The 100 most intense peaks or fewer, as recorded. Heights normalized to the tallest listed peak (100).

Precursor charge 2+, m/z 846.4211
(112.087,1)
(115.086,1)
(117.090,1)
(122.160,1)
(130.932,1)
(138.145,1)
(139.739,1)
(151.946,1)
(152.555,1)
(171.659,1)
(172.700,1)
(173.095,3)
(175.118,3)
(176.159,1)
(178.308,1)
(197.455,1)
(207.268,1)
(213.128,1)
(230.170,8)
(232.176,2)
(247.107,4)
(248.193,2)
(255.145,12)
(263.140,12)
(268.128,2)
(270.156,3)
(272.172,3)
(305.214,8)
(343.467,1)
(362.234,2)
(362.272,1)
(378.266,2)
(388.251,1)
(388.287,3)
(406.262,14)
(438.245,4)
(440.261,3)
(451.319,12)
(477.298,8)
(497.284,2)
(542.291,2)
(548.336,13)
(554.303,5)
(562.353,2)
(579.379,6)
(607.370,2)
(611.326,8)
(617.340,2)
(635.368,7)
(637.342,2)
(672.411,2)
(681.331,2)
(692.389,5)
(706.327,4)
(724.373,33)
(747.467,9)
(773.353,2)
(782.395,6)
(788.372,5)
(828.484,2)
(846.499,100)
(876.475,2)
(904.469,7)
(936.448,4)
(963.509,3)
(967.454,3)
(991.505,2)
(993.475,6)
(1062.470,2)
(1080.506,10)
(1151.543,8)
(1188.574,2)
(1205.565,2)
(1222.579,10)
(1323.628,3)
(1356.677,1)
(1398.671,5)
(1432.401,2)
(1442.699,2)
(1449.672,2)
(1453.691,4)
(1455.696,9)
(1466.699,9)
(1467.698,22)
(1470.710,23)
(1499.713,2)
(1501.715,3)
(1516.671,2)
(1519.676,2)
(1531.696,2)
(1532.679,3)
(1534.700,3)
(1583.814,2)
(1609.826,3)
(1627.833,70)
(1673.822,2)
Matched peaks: 175.118 (y1); 272.172 (y2); 440.261 (y4); 497.284 (y5); 554.303 (y6); 788.372 (y8); 406.262 (b1); 477.298 (b2); 548.336 (b3); 635.368 (b4); 692.389 (b5); 904.469 (b7); 991.505 (b8); 255.145 (y2-17); 637.342 (y7-64); 724.373 (y8-64); 936.448 (y10-64); 993.475 (y11-64); 1080.506 (y12-64); 1151.543 (y13-64); 1222.579 (y14-64); 1188.574 (b11-64); 1356.677 (b13-64); 1499.713 (b14-18); 378.266 (a1); 607.370 (a4); 876.475 (a7); 963.509 (a8); 112.087 (immonium R-17); 305.214 (intact tag)
Shortlist:
1) (tmtpro)-TAASGPDSM(ox)GGPAPR (99%)
Formula: C63[13C]7H115N19[15N]2O25S
Precursor mass error: +0.4 ppm
Explained intensity: 32%
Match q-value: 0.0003
Source protein: Protein YIF1A (Yif1a, Q91XB7)
Location: 251-265
Organism: Mus musculus
Neutral mass: 1690.828 Da
Residues whose order the peaks leave open: P6-D7, P12-A13

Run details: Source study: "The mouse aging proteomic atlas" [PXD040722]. The sample derives from Mus musculus. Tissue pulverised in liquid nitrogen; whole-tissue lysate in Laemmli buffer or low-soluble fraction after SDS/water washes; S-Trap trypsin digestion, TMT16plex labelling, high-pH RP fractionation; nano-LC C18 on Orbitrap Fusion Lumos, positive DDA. The sample: strain: C57BL/6J; genotype: wild type; mixed in run: ages 6, 15, 24 and 30 months. Proteins were cut into peptides with trypsin. Mass spectrometer used: Orbitrap Fusion Lumos.